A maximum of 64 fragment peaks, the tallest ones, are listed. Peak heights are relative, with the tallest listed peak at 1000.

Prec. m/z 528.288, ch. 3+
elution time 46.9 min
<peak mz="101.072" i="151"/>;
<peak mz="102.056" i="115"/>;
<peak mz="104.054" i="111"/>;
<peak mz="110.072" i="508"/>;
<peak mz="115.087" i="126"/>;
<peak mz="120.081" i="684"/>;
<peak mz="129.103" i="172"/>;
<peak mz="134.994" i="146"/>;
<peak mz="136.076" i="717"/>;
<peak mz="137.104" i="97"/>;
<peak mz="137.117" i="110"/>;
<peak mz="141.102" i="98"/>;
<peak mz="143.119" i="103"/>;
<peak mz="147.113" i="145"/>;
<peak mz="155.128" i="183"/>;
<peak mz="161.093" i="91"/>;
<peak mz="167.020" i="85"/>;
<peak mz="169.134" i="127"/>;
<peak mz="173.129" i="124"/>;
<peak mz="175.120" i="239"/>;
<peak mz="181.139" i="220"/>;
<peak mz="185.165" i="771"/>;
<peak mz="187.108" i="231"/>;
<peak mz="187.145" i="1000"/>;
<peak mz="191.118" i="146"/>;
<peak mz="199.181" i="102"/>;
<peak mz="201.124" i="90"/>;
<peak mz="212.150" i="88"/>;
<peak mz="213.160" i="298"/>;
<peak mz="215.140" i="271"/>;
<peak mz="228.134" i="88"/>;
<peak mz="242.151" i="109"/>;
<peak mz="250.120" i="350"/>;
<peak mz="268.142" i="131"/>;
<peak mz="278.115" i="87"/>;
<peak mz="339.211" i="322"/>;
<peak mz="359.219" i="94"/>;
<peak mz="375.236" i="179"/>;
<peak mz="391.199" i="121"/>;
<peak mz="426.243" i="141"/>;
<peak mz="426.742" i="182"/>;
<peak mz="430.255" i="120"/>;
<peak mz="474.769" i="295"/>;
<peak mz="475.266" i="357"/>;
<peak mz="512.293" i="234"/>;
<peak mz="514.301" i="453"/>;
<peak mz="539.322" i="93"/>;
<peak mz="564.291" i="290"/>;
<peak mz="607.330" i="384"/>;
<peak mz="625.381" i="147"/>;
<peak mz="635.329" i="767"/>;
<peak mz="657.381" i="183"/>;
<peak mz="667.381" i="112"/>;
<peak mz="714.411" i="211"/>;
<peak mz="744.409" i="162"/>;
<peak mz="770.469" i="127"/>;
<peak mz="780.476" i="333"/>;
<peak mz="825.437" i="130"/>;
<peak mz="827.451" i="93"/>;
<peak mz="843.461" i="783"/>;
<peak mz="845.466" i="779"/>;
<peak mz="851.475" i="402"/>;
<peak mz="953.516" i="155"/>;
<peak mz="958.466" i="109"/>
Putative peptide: [Gln->pyro-Glu]-QRPAAGAPPELHSLR
Match probability: 99%
Calculated mass: 1581.8376 Da | Backbone bonds with an ion: 8 of 14 | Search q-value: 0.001
Fragment assignments:
<peak mz="101.072" i="151"/> (Imm-Q);
<peak mz="102.056" i="115"/> (Imm-E);
<peak mz="104.054" i="111"/> (?);
<peak mz="110.072" i="508"/> (Imm-H);
<peak mz="115.087" i="126"/> (?);
<peak mz="120.081" i="684"/> (?);
<peak mz="129.103" i="172"/> (?);
<peak mz="134.994" i="146"/> (?);
<peak mz="136.076" i="717"/> (?);
<peak mz="137.104" i="97"/> (?);
<peak mz="137.117" i="110"/> (?);
<peak mz="141.102" i="98"/> (?);
<peak mz="143.119" i="103"/> (?);
<peak mz="147.113" i="145"/> (?);
<peak mz="155.128" i="183"/> (?);
<peak mz="161.093" i="91"/> (?);
<peak mz="167.020" i="85"/> (?);
<peak mz="169.134" i="127"/> (?);
<peak mz="173.129" i="124"/> (?);
<peak mz="175.120" i="239"/> (y1);
<peak mz="181.139" i="220"/> (?);
<peak mz="185.165" i="771"/> (?);
<peak mz="187.108" i="231"/> (?);
<peak mz="187.145" i="1000"/> (?);
<peak mz="191.118" i="146"/> (?);
<peak mz="199.181" i="102"/> (?);
<peak mz="201.124" i="90"/> (?);
<peak mz="212.150" i="88"/> (?);
<peak mz="213.160" i="298"/> (?);
<peak mz="215.140" i="271"/> (?);
<peak mz="228.134" i="88"/> (?);
<peak mz="242.151" i="109"/> (?);
<peak mz="250.120" i="350"/> (?);
<peak mz="268.142" i="131"/> (b2);
<peak mz="278.115" i="87"/> (?);
<peak mz="339.211" i="322"/> (?);
<peak mz="359.219" i="94"/> (?);
<peak mz="375.236" i="179"/> (y3);
<peak mz="391.199" i="121"/> (?);
<peak mz="426.243" i="141"/> (y7(2+));
<peak mz="426.742" i="182"/> (?);
<peak mz="430.255" i="120"/> (?);
<peak mz="474.769" i="295"/> (y8(2+));
<peak mz="475.266" i="357"/> (?);
<peak mz="512.293" i="234"/> (y4);
<peak mz="514.301" i="453"/> (?);
<peak mz="539.322" i="93"/> (?);
<peak mz="564.291" i="290"/> (b6);
<peak mz="607.330" i="384"/> (a7);
<peak mz="625.381" i="147"/> (y5);
<peak mz="635.329" i="767"/> (b7);
<peak mz="657.381" i="183"/> (?);
<peak mz="667.381" i="112"/> (?);
<peak mz="714.411" i="211"/> (?);
<peak mz="744.409" i="162"/> (?);
<peak mz="770.469" i="127"/> (?);
<peak mz="780.476" i="333"/> (?);
<peak mz="825.437" i="130"/> (?);
<peak mz="827.451" i="93"/> (?);
<peak mz="843.461" i="783"/> (?);
<peak mz="845.466" i="779"/> (?);
<peak mz="851.475" i="402"/> (y7);
<peak mz="953.516" i="155"/> (?);
<peak mz="958.466" i="109"/> (?)

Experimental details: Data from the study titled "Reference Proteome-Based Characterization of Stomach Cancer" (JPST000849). The analysed material came from Homo sapiens. Sample conditions: strain: SNU-16; material: cells; health: stomach cancer; fraction: fraction 6. For digestion, trypsin was used. Fragment spectra were generated by HCD and measured on Q Exactive.